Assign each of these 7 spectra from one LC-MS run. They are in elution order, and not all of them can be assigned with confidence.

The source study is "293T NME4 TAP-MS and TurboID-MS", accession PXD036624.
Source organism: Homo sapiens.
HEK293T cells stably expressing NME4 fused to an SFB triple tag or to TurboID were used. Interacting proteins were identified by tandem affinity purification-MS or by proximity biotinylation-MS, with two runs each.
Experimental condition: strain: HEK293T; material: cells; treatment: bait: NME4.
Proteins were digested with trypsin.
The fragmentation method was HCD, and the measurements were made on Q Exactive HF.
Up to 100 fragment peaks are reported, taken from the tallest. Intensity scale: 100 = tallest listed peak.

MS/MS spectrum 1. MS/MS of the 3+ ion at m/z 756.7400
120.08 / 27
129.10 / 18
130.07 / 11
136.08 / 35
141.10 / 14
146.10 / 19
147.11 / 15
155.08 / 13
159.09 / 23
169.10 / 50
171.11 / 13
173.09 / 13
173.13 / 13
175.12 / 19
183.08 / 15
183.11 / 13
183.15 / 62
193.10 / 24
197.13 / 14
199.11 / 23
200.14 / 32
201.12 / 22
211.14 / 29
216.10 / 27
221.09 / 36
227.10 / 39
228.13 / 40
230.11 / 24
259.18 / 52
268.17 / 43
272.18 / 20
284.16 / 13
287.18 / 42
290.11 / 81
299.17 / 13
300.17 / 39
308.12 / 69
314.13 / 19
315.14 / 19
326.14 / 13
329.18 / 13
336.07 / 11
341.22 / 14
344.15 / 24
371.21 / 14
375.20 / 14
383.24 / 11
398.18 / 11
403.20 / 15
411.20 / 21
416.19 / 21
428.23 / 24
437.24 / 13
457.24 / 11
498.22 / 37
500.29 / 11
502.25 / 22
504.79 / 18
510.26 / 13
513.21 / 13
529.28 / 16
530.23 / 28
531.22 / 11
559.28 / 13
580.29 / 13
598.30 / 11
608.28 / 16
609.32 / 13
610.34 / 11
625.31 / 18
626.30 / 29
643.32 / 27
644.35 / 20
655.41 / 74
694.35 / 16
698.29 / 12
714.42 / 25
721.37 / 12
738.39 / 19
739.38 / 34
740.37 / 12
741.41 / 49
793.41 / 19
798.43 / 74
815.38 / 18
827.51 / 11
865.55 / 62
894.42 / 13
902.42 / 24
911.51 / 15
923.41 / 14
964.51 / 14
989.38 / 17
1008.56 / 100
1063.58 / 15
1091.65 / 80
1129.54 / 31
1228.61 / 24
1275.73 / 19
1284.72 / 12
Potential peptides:
1) [Acetyl]-ASPSPTDPVVPAVPIGPPPAGFR (very low)
Identified fragments: y1 at 175.12, y6 at 644.35, y7 at 741.41, y7++ at 371.21, y8 at 798.43, y9 at 911.51, y10 at 1008.56, y10++ at 504.79, y13 at 1275.73, b7 at 698.29, b9 at 894.42, b2-H2O at 183.08, a2 at 173.09, immonium F at 120.08

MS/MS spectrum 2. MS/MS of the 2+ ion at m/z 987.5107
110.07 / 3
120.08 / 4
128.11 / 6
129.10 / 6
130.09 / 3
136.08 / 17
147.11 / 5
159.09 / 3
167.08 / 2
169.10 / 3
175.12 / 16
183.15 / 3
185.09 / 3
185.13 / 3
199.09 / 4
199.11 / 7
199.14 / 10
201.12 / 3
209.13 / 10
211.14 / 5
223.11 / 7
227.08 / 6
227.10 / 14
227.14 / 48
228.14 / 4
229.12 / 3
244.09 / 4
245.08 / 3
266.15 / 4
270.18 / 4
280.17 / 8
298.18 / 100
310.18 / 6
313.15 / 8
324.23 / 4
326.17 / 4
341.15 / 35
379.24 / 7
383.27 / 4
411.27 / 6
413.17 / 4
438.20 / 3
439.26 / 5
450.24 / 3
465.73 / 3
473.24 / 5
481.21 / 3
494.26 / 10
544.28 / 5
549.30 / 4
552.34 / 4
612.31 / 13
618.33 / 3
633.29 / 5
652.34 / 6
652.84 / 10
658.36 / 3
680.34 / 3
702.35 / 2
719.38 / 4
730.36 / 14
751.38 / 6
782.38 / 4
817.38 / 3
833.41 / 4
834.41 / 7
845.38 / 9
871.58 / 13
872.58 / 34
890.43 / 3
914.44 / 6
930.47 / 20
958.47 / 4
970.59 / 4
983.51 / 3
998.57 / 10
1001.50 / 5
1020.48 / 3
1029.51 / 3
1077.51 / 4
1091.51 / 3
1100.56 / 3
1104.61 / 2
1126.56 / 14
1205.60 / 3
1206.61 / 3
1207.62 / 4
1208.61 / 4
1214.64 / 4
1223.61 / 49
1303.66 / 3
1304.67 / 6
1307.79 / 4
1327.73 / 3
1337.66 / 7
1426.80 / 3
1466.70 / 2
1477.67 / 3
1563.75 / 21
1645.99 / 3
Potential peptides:
1) [Acetyl]-LAALPENPPAIDWAYYK (high)
Modified residues: acetylation on the N-terminus
Monoisotopic mass: 1972.9935 Da
Identified fragments: y1 at 147.11, y2 at 310.18, y3 at 473.24, y4 at 544.28, y5 at 730.36, y6 at 845.38, y7 at 958.47, y8 at 1029.51, y9 at 1126.56, y10 at 1223.61, y10++ at 612.31, y11 at 1337.66, y12 at 1466.70, y13 at 1563.75, y13++ at 782.38, b2 at 227.14, b3 at 298.18, b4 at 411.27, y1-H2O at 129.10, y1-NH3 at 130.09, y10-H2O at 1205.60, b2-H2O at 209.13, b3-H2O at 280.17, a1 at 128.11, a2 at 199.14, a3 at 270.18, a4 at 383.27, int(PA) at 169.10, int(LP-CO) at 183.15, int(AL) at 185.13, int(PE-CO) at 199.11, int(ID-CO) at 201.12, int(LP) at 211.14, int(PE) at 227.10, int(ID) at 229.12, int(EN) at 244.09, int(PPA) at 266.15, int(PEN) at 341.15, int(PPAI) at 379.24, int(PENP) at 438.20, int(PPAID) at 494.26, int(PPAIDW) at 680.34, immonium Y at 136.08, immonium W at 159.09, y10-H2O isotope at 1206.61, y10-H2O 2nd isotope at 1207.62

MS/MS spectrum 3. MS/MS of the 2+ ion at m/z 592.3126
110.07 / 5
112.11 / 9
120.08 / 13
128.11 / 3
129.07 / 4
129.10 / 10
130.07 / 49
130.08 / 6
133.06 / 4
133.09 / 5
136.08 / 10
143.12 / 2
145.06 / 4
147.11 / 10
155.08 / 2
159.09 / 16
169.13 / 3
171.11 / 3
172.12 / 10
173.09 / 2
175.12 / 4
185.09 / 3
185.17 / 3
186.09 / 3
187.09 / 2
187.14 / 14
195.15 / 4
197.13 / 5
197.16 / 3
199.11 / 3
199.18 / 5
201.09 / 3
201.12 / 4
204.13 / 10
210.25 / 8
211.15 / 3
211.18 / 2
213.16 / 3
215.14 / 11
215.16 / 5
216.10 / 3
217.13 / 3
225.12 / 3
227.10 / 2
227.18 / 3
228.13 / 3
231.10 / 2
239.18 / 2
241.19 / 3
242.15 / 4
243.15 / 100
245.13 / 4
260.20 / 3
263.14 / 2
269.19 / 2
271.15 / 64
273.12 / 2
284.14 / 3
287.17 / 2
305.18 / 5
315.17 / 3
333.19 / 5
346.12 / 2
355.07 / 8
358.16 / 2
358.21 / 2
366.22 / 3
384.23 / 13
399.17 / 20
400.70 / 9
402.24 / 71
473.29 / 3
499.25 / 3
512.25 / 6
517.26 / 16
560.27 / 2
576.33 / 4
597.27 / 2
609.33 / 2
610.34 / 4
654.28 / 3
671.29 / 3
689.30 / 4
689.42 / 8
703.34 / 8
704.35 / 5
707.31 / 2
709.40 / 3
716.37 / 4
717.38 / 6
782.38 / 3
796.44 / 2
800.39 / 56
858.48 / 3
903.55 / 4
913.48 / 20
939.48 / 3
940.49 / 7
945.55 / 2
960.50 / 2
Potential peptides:
1) [Delta:H(2)C(2)]-IMLPWDPTGK (high)
Modified residues: an acetaldehyde adduct on the N-terminus
Monoisotopic mass: 1182.6107 Da
Identified fragments: y1 at 147.11, y2 at 204.13, y3 at 305.18, y4 at 402.24, y5 at 517.26, y6 at 703.34, y7 at 800.39, y7++ at 400.70, y8 at 913.48, b2 at 271.15, b3 at 384.23, y1-H2O at 129.10, y1-NH3 at 130.08, y3-H2O at 287.17, y5-H2O at 499.25, a1 at 112.11, a2 at 243.15, int(PT-CO) at 171.11, int(PT) at 199.11, int(LP) at 211.15, int(PW) at 284.14, int(PWD) at 399.17, int(LPWD) at 512.25, int(PWDPT) at 597.27, int(PWDPTG) at 654.28, immonium W at 159.09

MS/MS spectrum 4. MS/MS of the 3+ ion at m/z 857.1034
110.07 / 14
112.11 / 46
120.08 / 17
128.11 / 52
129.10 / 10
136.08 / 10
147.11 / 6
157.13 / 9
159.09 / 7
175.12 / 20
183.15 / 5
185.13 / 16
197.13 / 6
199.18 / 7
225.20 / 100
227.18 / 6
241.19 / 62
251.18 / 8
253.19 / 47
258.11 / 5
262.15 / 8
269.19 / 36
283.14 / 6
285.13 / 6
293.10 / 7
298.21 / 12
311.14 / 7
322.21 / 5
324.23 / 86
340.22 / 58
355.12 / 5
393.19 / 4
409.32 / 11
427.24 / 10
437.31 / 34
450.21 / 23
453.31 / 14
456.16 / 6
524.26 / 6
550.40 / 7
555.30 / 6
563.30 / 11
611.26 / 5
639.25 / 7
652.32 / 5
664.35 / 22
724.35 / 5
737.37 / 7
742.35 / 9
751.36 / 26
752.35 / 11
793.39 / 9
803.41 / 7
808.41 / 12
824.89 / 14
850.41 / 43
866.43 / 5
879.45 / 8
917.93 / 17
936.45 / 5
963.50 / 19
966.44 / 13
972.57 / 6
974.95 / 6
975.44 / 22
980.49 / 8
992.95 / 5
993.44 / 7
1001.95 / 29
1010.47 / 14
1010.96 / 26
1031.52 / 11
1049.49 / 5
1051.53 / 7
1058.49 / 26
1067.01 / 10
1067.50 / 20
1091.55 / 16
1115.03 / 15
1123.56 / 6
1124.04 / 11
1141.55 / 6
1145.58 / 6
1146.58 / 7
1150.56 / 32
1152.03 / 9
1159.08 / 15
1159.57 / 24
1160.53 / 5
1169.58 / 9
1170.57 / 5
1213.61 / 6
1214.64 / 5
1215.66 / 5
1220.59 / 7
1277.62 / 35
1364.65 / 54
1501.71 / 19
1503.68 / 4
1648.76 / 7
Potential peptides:
1) [Delta:H(2)C(2)]-LIALLANGEFHSGEQLGETLGMSR (high)
Modified residues: an acetaldehyde adduct on the N-terminus
Monoisotopic mass: 2568.3006 Da
Identified fragments: y1 at 175.12, y2 at 262.15, y3 at 393.19, y4 at 450.21, y5 at 563.30, y6 at 664.35, y7 at 793.39, y8 at 850.41, y9 at 963.50, y10 at 1091.55, y11 at 1220.59, y12 at 1277.62, y13 at 1364.65, y14 at 1501.71, y14++ at 751.36, y15++ at 824.89, y17++ at 917.93, y18++ at 974.95, y19++ at 1010.47, y20++ at 1067.01, y21++ at 1123.56, y22++ at 1159.08, b2 at 253.19, b3 at 324.23, b4 at 437.31, b5 at 550.40, y14-H2O++ at 742.35, y18-NH3++ at 966.44, y19-NH3++ at 1001.95, y20-NH3++ at 1058.49, y21-NH3++ at 1115.03, y22-NH3++ at 1150.56, b22-H2O++ at 1145.58, a1 at 112.11, a2 at 225.20, a4 at 409.32, int(IA-CO) at 157.13, int(IA) at 185.13, int(LL-CO) at 199.18, int(LL) at 227.18, int(EQ) at 258.11, int(IAL) at 298.21, immonium H at 110.07, immonium F at 120.08, y19++ isotope at 1010.96, y20++ isotope at 1067.50

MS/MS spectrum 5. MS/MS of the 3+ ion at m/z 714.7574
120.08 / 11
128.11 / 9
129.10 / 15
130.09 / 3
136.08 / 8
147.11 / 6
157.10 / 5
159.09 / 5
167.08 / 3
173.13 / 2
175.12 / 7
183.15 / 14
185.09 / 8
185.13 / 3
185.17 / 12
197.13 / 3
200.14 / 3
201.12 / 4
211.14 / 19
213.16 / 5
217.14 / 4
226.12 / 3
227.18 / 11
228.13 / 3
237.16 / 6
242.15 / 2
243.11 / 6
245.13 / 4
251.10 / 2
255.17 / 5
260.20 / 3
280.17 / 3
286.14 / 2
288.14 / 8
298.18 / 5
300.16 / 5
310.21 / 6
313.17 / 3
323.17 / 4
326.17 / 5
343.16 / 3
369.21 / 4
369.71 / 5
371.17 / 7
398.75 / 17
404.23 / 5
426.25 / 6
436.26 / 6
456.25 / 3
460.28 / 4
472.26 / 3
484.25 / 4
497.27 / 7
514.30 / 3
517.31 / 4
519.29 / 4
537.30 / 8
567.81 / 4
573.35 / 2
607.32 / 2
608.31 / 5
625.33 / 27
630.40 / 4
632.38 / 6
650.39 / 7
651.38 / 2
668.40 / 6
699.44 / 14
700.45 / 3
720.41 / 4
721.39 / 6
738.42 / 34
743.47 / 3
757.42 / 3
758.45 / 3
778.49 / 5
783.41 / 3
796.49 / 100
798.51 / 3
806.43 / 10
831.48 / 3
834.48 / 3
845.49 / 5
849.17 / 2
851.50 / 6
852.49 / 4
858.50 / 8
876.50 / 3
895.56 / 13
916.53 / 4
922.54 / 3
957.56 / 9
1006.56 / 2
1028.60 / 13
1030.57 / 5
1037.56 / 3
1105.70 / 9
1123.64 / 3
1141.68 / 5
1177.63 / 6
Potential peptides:
1) [Acetyl]-LVNQQLLADPLVPPQLTIK (low)
Identified fragments: y1 at 147.11, y2 at 260.20, y6 at 699.44, y7 at 796.49, y7++ at 398.75, y8 at 895.56, y10 at 1105.70, b2 at 255.17, b3 at 369.21, b4 at 497.27, b5 at 625.33, b6 at 738.42, b7 at 851.50, b8 at 922.54, b9 at 1037.56, y1-H2O at 129.10, y1-NH3 at 130.09, y7-H2O at 778.49, b2-H2O at 237.16, b5-H2O at 607.32, b5-NH3 at 608.31, b6-H2O at 720.41, b6-NH3 at 721.39, b7-NH3 at 834.48, a1 at 128.11, a2 at 227.18, int(PL-CO) at 183.15, int(LA) at 185.13, int(LV-CO) at 185.17, int(VP) at 197.13, int(PL) at 211.14, int(LV) at 213.16, int(PQ) at 226.12, int(QL) at 242.15, int(NQ) at 243.11, int(LAD) at 300.16, int(PLV) at 310.21, int(PPQ) at 323.17, int(DPL) at 326.17, int(NQQ) at 371.17, int(PPQL) at 436.26, int(NQQL) at 484.25, int(PPQLT) at 537.30, int(PLVPPQ) at 632.38, int(PPQLTI) at 650.39

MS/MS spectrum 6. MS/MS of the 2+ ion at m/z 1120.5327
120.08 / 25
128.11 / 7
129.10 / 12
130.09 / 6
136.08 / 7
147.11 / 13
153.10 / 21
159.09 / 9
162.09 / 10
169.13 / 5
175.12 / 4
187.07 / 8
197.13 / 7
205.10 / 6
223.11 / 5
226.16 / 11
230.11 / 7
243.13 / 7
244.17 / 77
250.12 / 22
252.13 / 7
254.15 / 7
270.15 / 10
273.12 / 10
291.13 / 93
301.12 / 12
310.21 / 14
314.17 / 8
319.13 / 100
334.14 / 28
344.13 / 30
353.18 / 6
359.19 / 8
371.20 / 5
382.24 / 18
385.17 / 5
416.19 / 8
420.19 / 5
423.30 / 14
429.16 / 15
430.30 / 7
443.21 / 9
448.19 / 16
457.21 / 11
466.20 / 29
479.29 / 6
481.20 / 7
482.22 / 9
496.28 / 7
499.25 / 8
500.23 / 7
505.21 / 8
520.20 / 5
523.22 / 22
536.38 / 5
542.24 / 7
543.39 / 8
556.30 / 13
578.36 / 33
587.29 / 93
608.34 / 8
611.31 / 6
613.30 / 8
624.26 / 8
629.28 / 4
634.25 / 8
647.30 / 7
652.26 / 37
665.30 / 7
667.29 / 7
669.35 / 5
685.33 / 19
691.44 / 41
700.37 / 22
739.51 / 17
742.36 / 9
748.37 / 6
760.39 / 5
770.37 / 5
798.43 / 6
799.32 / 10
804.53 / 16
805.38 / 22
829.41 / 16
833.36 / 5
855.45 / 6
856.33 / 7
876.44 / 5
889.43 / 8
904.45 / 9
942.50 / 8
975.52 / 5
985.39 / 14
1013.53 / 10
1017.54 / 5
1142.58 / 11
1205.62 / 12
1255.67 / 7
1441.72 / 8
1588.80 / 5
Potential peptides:
1) [Delta:H(2)C(2)]-EYFGEFGEIEAIELPMDPK (high)
Modified residues: an acetaldehyde adduct on the N-terminus
Monoisotopic mass: 2239.0395 Da
Identified fragments: y1 at 147.11, y2 at 244.17, y3 at 359.19, y5 at 587.29, y6 at 700.37, y7 at 829.41, y8 at 942.50, y9 at 1013.53, y10 at 1142.58, y11 at 1255.67, y13 at 1441.72, y14 at 1588.80, b2 at 319.13, b3 at 466.20, b4 at 523.22, b5 at 652.26, b8 at 985.39, y1-H2O at 129.10, y1-NH3 at 130.09, y2-H2O at 226.16, b2-H2O at 301.12, b3-H2O at 448.19, b4-H2O at 505.21, b5-H2O at 634.25, a2 at 291.13, int(GE) at 187.07, int(FG) at 205.10, int(EI) at 243.13, int(IEA) at 314.17, int(FGE) at 334.14, int(PMD) at 344.13, int(EIEA) at 443.21, int(LPMD) at 457.21, immonium F at 120.08, immonium Y at 136.08

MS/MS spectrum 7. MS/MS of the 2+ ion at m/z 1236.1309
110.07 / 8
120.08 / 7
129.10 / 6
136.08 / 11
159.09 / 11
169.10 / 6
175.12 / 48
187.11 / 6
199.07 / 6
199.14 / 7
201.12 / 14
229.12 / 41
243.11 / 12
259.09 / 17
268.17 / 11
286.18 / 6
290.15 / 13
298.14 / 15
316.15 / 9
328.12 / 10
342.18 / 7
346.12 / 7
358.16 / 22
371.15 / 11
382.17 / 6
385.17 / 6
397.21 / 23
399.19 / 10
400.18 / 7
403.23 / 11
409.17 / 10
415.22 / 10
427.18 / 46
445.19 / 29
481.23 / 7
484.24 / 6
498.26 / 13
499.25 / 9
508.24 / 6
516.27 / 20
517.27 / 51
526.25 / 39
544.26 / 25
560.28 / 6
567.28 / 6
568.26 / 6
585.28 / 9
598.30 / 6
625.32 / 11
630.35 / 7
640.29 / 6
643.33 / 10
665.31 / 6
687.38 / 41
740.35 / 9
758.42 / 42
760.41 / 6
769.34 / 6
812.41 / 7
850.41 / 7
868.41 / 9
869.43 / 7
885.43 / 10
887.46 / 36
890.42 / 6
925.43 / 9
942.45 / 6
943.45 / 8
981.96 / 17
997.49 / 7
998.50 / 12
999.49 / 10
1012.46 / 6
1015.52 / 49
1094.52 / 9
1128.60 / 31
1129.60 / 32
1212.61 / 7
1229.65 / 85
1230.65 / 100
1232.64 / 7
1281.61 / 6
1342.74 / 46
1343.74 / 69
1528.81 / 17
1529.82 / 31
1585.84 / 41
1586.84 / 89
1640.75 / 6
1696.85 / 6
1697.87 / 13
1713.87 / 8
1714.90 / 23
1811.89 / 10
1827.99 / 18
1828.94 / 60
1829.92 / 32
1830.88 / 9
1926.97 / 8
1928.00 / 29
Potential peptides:
1) VEESVVNQ[Deamidated]GWITLQEAGINLDR (moderate)
2) VEESVVN[Deamidated]QGWITLQEAGINLDR (very low)
The fragments leave the site open.
Identified fragments for the leading candidate: y1 at 175.12, y2 at 290.15, y3 at 403.23, y4 at 517.27, y5 at 630.35, y6 at 687.38, y7 at 758.42, y8 at 887.46, y9 at 1015.52, y10 at 1128.60, y11 at 1229.65, y12 at 1342.74, y13 at 1528.81, y14 at 1585.84, y15 at 1714.90, y16 at 1828.94, y17 at 1928.00, b2 at 229.12, b3 at 358.16, b4 at 445.19, b5 at 544.26, b6 at 643.33, b9 at 943.45, y9-NH3 at 998.50, y11-NH3 at 1212.61, y15-H2O at 1696.85, y15-NH3 at 1697.87, y16-NH3 at 1811.89, b4-H2O at 427.18, b5-H2O at 526.25, b6-H2O at 625.32, b7-NH3 at 740.35, b8-H2O at 868.41, b9-H2O at 925.43, a2 at 201.12, a5 at 516.27, int(SV-H2O) at 169.10, int(SV) at 187.11, int(VV) at 199.14, int(EE) at 259.09, int(SVV-H2O) at 268.17, int(SVV) at 286.18, int(ESV-H2O) at 298.14, int(ESV) at 316.15, int(EES-H2O) at 328.12, int(EES) at 346.12, int(ESVV) at 415.22, immonium W at 159.09, y10 isotope at 1129.60, y11 isotope at 1230.65, y12 isotope at 1343.74, y13 isotope at 1529.82